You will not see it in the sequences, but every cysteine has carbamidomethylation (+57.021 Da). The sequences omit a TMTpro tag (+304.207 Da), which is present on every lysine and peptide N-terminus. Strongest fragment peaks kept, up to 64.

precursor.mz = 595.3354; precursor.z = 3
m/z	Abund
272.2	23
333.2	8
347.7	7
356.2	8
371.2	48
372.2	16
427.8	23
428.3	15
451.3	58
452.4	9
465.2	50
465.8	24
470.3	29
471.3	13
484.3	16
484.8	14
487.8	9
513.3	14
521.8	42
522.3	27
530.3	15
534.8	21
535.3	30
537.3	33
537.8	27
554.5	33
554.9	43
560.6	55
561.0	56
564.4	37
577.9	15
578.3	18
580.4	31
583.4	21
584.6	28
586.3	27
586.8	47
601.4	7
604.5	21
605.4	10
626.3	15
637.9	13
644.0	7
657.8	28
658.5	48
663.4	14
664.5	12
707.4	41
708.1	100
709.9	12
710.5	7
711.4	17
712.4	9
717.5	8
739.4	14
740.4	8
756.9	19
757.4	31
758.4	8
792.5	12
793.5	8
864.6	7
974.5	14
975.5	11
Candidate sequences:
  LYDDYVQLVVPR (high)
Mods: only the fixed ones
Elemental formula: C77[13C]7H131N17[15N]2O23
Monoisotopic mass: 1782.9841 Da
Matched intensity: 22%
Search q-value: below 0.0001
Protein match: TRAP transporter solute receptor, TAXI family (KY5_5913c, A0A291QGU2)
Neutral mass: 1782.984 Da
Labelled peaks:
y3 371.2
b9(2+) 707.4
b6(2+) 537.3
y4 470.3
b8(2+) 657.8
y2 272.2
y5 583.4
b10(2+) 756.9
y6 711.4
y3 13C 372.2
b5 974.5
y8(2+) or b5(2+) 487.8
y6 13C 712.4
y6(2+) 356.2
b7(2+) 601.4

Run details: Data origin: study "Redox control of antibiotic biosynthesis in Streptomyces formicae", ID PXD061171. The sample was obtained from Streptomyces formicae. Enzyme: trypsin. Acquisition: CID on Orbitrap Eclipse. The fragment scans are low resolution (about ±0.5 m/z).